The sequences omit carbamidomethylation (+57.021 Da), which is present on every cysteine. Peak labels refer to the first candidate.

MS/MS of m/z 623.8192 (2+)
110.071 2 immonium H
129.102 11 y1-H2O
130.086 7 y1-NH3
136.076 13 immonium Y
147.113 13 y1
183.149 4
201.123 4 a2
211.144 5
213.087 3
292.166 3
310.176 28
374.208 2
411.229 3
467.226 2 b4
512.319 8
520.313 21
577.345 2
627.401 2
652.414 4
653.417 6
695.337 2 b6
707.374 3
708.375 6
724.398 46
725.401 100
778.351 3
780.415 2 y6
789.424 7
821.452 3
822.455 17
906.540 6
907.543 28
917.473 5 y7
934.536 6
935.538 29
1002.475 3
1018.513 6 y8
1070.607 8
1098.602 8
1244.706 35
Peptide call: DITHIDYLEK 0.90
Chemical formula: C56H87N13O19; Theoretical neutral mass: 1245.6241 Da; Explained intensity: 14%; Backbone bonds with an ion: 5 of 9; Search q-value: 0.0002; Cleavage: one end was not made by the enzyme

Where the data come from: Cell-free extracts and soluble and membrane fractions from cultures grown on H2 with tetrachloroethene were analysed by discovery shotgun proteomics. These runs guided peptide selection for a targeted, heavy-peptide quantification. The proteins had been digested by trypsin. For these measurements the instrument was Orbitrap Exploris 480.